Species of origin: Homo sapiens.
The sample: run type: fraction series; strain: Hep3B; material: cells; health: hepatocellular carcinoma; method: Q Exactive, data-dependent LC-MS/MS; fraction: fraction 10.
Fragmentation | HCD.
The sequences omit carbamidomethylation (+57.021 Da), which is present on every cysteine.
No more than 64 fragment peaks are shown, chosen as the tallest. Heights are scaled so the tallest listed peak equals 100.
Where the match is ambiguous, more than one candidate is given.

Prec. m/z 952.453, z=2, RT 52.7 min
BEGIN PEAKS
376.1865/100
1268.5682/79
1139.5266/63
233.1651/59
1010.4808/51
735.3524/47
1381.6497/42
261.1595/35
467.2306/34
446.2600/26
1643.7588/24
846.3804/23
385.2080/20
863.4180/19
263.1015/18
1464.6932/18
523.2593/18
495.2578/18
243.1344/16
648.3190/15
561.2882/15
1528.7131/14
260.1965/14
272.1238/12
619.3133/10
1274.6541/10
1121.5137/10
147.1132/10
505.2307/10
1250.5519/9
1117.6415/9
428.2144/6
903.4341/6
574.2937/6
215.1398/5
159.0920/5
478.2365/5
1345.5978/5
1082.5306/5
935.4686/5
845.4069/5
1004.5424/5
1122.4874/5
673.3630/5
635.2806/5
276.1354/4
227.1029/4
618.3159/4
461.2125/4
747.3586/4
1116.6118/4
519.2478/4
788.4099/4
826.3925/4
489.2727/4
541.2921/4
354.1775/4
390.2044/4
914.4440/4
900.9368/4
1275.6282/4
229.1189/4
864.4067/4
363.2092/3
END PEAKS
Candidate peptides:
1) FLDFLEEFQSSDGEIK - 0.99
Chemical formula: C87H126N18O30
Theoretical neutral mass: 1902.8887 Da
Intensity explained: 77%
From protein: DNA replication licensing factor MCM6 (MCM6, Q14566)
Location: 30-45
Organism: Homo sapiens
Fragment matches: 147.1132 = y1, 260.1965 = y2, 446.2600 = y4, 561.2882 = y5, 648.3190 = y6, 735.3524 = y7, 863.4180 = y8, 1010.4808 = y9, 1139.5266 = y10, 1268.5682 = y11, 1381.6497 = y12, 1528.7131 = y13, 1643.7588 = y14, 261.1595 = b2, 376.1865 = b3, 523.2593 = b4, 845.4069 = y8-18, 846.3804 = y8-17, 1121.5137 = y10-18, 1122.4874 = y10-17, 1250.5519 = y11-18, 233.1651 = a2, 495.2578 = a4, 215.1398 = LE-28 internal, 229.1189 = LD internal, 243.1344 = LE internal, 263.1015 = DF internal, 276.1354 = FQ internal, 390.2044 = FLE internal, 489.2727 = LDFL internal, 505.2307 = DFLE internal, 519.2478 = FLEE internal